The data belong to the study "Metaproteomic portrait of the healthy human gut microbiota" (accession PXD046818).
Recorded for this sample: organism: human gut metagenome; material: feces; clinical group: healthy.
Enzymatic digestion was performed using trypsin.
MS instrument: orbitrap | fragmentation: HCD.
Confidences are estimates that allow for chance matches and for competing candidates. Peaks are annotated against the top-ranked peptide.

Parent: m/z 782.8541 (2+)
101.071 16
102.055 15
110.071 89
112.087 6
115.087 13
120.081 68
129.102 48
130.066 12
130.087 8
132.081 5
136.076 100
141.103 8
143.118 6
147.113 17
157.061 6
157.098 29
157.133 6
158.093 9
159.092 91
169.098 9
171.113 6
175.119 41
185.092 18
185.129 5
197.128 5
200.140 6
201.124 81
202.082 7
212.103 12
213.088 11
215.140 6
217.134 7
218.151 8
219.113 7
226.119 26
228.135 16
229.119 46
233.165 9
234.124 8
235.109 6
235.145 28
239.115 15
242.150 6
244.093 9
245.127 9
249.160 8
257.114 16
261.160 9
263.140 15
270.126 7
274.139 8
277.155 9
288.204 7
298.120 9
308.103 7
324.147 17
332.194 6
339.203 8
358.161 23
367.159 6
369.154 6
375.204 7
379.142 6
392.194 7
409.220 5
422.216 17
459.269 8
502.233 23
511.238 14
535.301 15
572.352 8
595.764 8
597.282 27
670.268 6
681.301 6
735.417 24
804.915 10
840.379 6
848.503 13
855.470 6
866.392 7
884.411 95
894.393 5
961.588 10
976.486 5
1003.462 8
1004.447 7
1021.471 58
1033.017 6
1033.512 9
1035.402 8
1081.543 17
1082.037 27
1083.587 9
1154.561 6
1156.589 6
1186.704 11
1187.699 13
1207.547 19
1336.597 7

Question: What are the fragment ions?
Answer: y1 175.119 | y3 409.220 | y5 597.282 | y7 884.411 | y8 1021.471 | y8(2+) 511.238 | y9 1207.547 | y10 1336.597 | b2 229.119 | b3 358.161 | b5 681.301 | y1-17 158.093 | y2-17 245.127 | y3-17 392.194 | y7-18 866.392 | y8-18 1003.462 | y8-17 1004.447 | y8-18(2+) 502.233 | y9-17(2+) 595.764 | a2 201.124 | internal FS 235.109 | internal HT 239.115 | internal WH 324.147 | imm. E 102.055 | imm. H 110.071 | imm. R-17 112.087 | imm. F 120.081 | imm. W 159.092

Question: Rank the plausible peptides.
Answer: DLEWHTWGMFSR (99%)

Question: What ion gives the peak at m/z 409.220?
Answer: The peak at m/z 409.220 is the ion y3, which here means the last 3 residues (FSR), charge 1+.